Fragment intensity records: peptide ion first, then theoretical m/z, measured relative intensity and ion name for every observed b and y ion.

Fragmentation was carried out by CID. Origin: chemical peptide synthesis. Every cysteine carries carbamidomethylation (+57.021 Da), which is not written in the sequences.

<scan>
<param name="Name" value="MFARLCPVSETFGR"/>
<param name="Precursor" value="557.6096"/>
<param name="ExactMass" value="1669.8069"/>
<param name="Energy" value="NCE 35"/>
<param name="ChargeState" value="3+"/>
<mz>175.119 232.140 279.116 305.153 348.669 350.153 379.209 390.188 398.203 438.715 446.730 480.257 488.249 506.254 526.745 531.765 583.287 596.286 609.299 619.338 646.810 661.338 696.331 720.344 748.855 770.390 779.369 795.400 876.422 892.452 975.490 1052.483 1062.522 1191.565</mz>
<i>64 164 569 7 350 120 888 1821 24 1014 3008 1545 4675 294 701 1808 159 723 1495 337 714 261 10000 166 140 2964 2290 282 26 1514 505 54 40 24</i>
<assignment>"y(1)" "y(2)" "b(2)" "y(5)++" "y(6)++" "b(3)" "y(3)" "b(6)++" "y(7)++" "b(7)++" "y(8)++" "y(4)" "b(8)++" "b(4)" "y(9)++" "b(9)++" "y(10)++" "b(10)++" "y(5)" "b(5)" "b(11)++" "y(11)++" "y(6)" "b(12)++" "b(13)++" "y(13)++" "b(6)" "y(7)" "b(7)" "y(8)" "b(8)" "y(9)" "b(9)" "b(10)"</assignment>
</scan>

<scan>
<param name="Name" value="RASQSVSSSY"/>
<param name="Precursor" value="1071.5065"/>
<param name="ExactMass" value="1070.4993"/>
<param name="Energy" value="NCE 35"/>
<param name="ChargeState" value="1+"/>
<mz>315.178 356.145 443.177 443.236 530.268 629.278 629.337 716.369 757.336 803.401 844.368 890.433 915.405</mz>
<i>240 284 2656 2656 1907 2478 2478 1940 511 3591 1578 10000 553</i>
<assignment>"b(3)" "y(3)" "y(4)" "b(4)" "b(5)" "y(6)" "b(6)" "b(7)" "y(7)" "b(8)" "y(8)" "b(9)" "y(9)"</assignment>
</scan>

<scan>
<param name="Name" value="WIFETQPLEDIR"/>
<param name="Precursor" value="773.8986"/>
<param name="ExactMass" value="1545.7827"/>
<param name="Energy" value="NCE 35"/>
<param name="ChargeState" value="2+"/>
<mz>288.203 300.171 403.230 435.738 447.239 486.261 532.273 550.783 576.282 645.357 677.329 680.859 742.409 805.388 870.468 902.441 971.516 1015.525 1100.558 1144.567 1247.627 1259.594 1360.711 1372.678</mz>
<i>1304 1153 766 7 594 115 561 15 877 200 909 55 10000 2681 2666 71 3098 278 1820 556 5488 878 91 268</i>
<assignment>"y(2)" "b(2)" "y(3)" "y(7)++" "b(3)" "y(8)++" "y(4)" "y(9)++" "b(4)" "y(5)" "b(5)" "y(11)++" "y(6)" "b(6)" "y(7)" "b(7)" "y(8)" "b(8)" "y(9)" "b(9)" "y(10)" "b(10)" "y(11)" "b(11)"</assignment>
</scan>

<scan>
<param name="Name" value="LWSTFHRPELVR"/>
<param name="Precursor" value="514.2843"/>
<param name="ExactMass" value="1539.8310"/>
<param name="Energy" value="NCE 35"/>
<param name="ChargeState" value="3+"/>
<mz>175.119 274.187 300.171 307.187 385.238 387.203 387.271 453.767 464.743 488.250 527.301 577.791 577.825 613.367 621.341 634.333 635.319 683.867 714.381 769.468 772.378 906.527 928.479</mz>
<i>91 44 890 51 292 145 145 364 281 93 544 602 602 351 10000 28 29 63 1494 43 66 2 35</i>
<assignment>"y(1)" "y(2)" "b(2)" "y(5)++" "y(6)++" "b(3)" "y(3)" "y(7)++" "b(7)++" "b(4)" "y(8)++" "b(9)++" "y(9)++" "y(5)" "y(10)++" "b(10)++" "b(5)" "b(11)++" "y(11)++" "y(6)" "b(6)" "y(7)" "b(7)"</assignment>
</scan>

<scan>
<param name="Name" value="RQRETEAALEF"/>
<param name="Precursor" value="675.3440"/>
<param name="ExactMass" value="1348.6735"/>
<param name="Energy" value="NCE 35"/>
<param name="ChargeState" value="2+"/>
<mz>285.167 295.129 336.183 400.704 408.213 436.223 441.268 471.741 479.250 528.283 533.264 550.287 570.311 592.805 597.293 671.358 679.330 780.377 800.401 871.438 909.420 942.475 1055.559 1065.521 1184.602 1193.580</mz>
<i>218 211 211 2347 227 799 1339 2539 172 3887 116 191 1171 10000 302 8 35 208 272 187 153 174 153 236 96 267</i>
<assignment>"b(2)" "y(2)" "b(5)++" "b(6)++" "y(3)" "b(7)++" "b(3)" "b(8)++" "y(4)" "b(9)++" "y(9)++" "y(5)" "b(4)" "b(10)++" "y(10)++" "b(5)" "y(6)" "y(7)" "b(6)" "b(7)" "y(8)" "b(8)" "b(9)" "y(9)" "b(10)" "y(10)"</assignment>
</scan>

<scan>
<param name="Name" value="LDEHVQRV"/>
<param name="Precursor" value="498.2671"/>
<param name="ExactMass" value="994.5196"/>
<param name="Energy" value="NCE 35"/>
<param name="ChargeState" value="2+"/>
<mz>229.118 251.161 274.187 319.690 358.161 384.212 402.246 439.728 441.725 501.314 594.288 638.373 722.347 767.416 878.448 882.443</mz>
<i>956 92 1854 3743 356 10000 7671 6484 4250 832 3018 2419 908 1199 28 412</i>
<assignment>"b(2)" "y(4)++" "y(2)" "y(5)++" "b(3)" "y(6)++" "y(3)" "b(7)++" "y(7)++" "y(4)" "b(5)" "y(5)" "b(6)" "y(6)" "b(7)" "y(7)"</assignment>
</scan>

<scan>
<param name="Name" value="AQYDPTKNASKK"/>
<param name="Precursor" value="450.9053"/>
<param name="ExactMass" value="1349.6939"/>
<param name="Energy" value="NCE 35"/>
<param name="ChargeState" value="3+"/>
<mz>138.108 147.113 181.624 200.103 217.142 274.164 275.208 338.211 362.240 363.166 388.735 402.698 433.277 437.261 459.719 478.193 494.775 495.238 538.754 547.320 576.306 602.801 640.336 675.415 676.294 776.462 804.389 873.515 918.432 988.542 989.469 1076.501</mz>
<i>2 63 2 967 6 32 14 33 95 109 14 35 170 2352 23 237 565 565 8 152 10000 47 324 13 69 5 15 20 7 5 13 19</i>
<assignment>"y(2)++" "y(1)" "y(3)++" "b(2)" "y(4)++" "y(5)++" "y(2)" "y(6)++" "y(3)" "b(3)" "y(7)++" "b(7)++" "y(4)" "y(8)++" "b(8)++" "b(4)" "y(9)++" "b(9)++" "b(10)++" "y(5)" "y(10)++" "b(11)++" "y(11)++" "y(6)" "b(6)" "y(7)" "b(7)" "y(8)" "b(8)" "y(9)" "b(9)" "b(10)"</assignment>
</scan>

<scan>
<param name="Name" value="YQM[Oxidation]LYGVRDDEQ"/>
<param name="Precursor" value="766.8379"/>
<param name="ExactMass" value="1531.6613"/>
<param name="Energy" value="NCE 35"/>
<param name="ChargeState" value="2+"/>
<mz>276.119 292.129 381.175 391.146 439.165 491.217 506.173 514.255 547.759 552.249 571.769 621.277 629.282 662.274 685.306 693.803 715.312 761.342 772.333 818.364 871.402 981.427 1027.503 1094.511 1142.530 1241.547 1257.557 1369.605 1386.599</mz>
<i>279 2002 6 102 2158 64 334 20 43 1708 75 1536 542 8418 1096 3645 3479 351 104 10000 3303 6104 1292 3210 591 4648 1318 135 2500</i>
<assignment>"y(2)" "b(2)" "y(6)++" "y(3)" "b(3)" "y(8)++" "y(4)" "b(8)++" "y(9)++" "b(4)" "b(9)++" "y(10)++" "b(10)++" "y(5)" "y(11)++" "b(11)++" "b(5)" "y(6)" "b(6)" "y(7)" "b(7)" "y(8)" "b(8)" "y(9)" "b(9)" "y(10)" "b(10)" "y(11)" "b(11)"</assignment>
</scan>

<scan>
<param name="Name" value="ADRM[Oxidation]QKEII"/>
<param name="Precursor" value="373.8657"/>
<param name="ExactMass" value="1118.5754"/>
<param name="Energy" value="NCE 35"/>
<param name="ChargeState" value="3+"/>
<mz>132.102 172.090 187.071 245.186 245.608 309.637 315.695 373.684 374.229 389.212 438.206 467.263 490.208 494.748 502.324 524.776 618.266 630.382 746.361 777.417 875.404</mz>
<i>551 2 131 64 64 28 10 7 5 19 310 206 22 10000 58 179 113 13 15 1 1</i>
<assignment>"y(1)" "b(3)++" "b(2)" "y(2)" "b(4)++" "b(5)++" "y(5)++" "b(6)++" "y(3)" "y(6)++" "b(7)++" "y(7)++" "b(4)" "b(8)++" "y(4)" "y(8)++" "b(5)" "y(5)" "b(6)" "y(6)" "b(7)"</assignment>
</scan>

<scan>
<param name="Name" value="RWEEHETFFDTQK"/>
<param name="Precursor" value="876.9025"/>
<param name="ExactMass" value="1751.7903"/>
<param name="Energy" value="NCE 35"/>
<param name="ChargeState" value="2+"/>
<mz>275.171 343.188 376.219 472.230 484.715 491.246 508.240 558.249 601.273 631.783 638.314 641.291 689.297 705.812 738.332 739.820 785.383 798.852 803.850 867.374 886.430 968.422 1015.473 1115.490 1152.532 1262.559 1281.575 1377.586 1410.617 1478.634 1596.697 1606.692</mz>
<i>138 576 3596 1293 138 1251 78 789 2888 762 2113 119 3701 272 3083 2465 1975 720 4253 10000 1816 1731 991 2788 1620 2563 706 6440 208 659 254 165</i>
<assignment>"y(2)" "b(2)" "y(3)" "b(3)" "b(7)++" "y(4)" "y(8)++" "b(8)++" "b(4)" "b(9)++" "y(5)" "y(10)++" "b(10)++" "y(11)++" "b(5)" "b(11)++" "y(6)" "y(12)++" "b(12)++" "b(6)" "y(7)" "b(7)" "y(8)" "b(8)" "y(9)" "b(9)" "y(10)" "b(10)" "y(11)" "b(11)" "y(12)" "b(12)"</assignment>
</scan>

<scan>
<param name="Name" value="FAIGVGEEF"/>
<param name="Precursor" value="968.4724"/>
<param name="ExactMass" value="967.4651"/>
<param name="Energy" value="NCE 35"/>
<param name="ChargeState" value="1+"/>
<mz>295.129 332.197 389.218 424.171 481.193 488.287 545.308 580.261 637.283 674.351 750.367 803.393 821.404</mz>
<i>273 121 292 61 476 2925 685 1873 6426 3547 10000 8428 554</i>
<assignment>"y(2)" "b(3)" "b(4)" "y(3)" "y(4)" "b(5)" "b(6)" "y(5)" "y(6)" "b(7)" "y(7)" "b(8)" "y(8)"</assignment>
</scan>

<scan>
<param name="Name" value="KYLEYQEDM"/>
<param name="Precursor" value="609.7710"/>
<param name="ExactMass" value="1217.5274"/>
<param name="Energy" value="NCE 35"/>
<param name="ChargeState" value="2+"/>
<mz>265.085 292.166 349.181 394.128 405.250 413.211 477.732 522.186 534.292 535.245 685.250 697.356 814.292 825.414 927.376 954.457 1069.484 1090.440</mz>
<i>3928 1091 67 2125 3945 201 583 5469 10000 9341 8867 8975 4099 8164 1161 8677 9614 151</i>
<assignment>"y(2)" "b(2)" "b(5)++" "y(3)" "b(3)" "b(6)++" "b(7)++" "y(4)" "b(4)" "b(8)++" "y(5)" "b(5)" "y(6)" "b(6)" "y(7)" "b(7)" "b(8)" "y(8)"</assignment>
</scan>

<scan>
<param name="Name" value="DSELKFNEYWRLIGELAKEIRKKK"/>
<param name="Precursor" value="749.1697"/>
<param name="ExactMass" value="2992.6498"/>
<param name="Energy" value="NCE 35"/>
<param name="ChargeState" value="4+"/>
<mz>275.208 280.206 287.148 310.547 332.109 334.226 401.269 403.303 414.935 445.193 465.316 482.225 490.233 500.835 509.331 557.377 559.404 561.365 565.623 573.288 584.630 623.391 627.644 650.409 656.796 665.339 672.488 677.746 689.018 706.951 720.760 734.846 763.493 791.388 807.797 812.425 834.399 841.544 847.930 876.441 929.625 934.583 940.963 963.442 997.505 1000.663 1033.023 1080.636 1097.071 1113.747 1126.505 1161.592 1211.192 1218.134 1242.789 1275.239 1296.184 1299.811 1312.584 1331.781 1360.232 1412.895 1439.819 1468.686 1525.979 1581.770 1682.080 1694.854 1751.875 1880.918</mz>
<i>107 32 37 120 919 69 182 136 143 513 259 88 133 329 209 1111 424 233 116 327 164 445 226 725 453 204 2074 1555 984 827 10000 1512 704 595 8003 317 810 392 613 887 1167 436 1558 741 712 2189 374 239 220 103 177 527 299 22 11 54 20 98 86 6 42 13 24 24 12 10 8 32 25 6</i>
<assignment>"y(2)" "y(4)++" "b(5)++" "y(7)+++" "b(3)" "y(8)+++" "y(6)++" "y(3)" "y(10)+++" "b(4)" "y(7)++" "b(8)++" "b(11)+++" "y(8)++" "y(13)+++" "y(9)++" "y(4)" "y(14)+++" "b(13)+++" "b(5)" "b(14)+++" "y(15)+++" "b(15)+++" "y(11)++" "b(10)++" "b(16)+++" "y(5)" "y(16)+++" "b(17)+++" "y(12)++" "y(17)+++" "b(11)++" "y(13)++" "b(12)++" "y(19)+++" "b(20)+++" "b(7)" "y(14)++" "b(13)++" "b(14)++" "y(7)" "y(15)++" "b(15)++" "b(8)" "b(16)++" "y(8)" "b(17)++" "y(17)++" "b(18)++" "y(9)" "b(9)" "b(19)++" "y(19)++" "b(20)++" "y(10)" "y(20)++" "b(21)++" "y(11)" "b(10)" "y(21)++" "b(22)++" "y(12)" "y(23)++" "b(11)" "y(13)" "b(12)" "y(14)" "b(13)" "b(14)" "b(15)"</assignment>
</scan>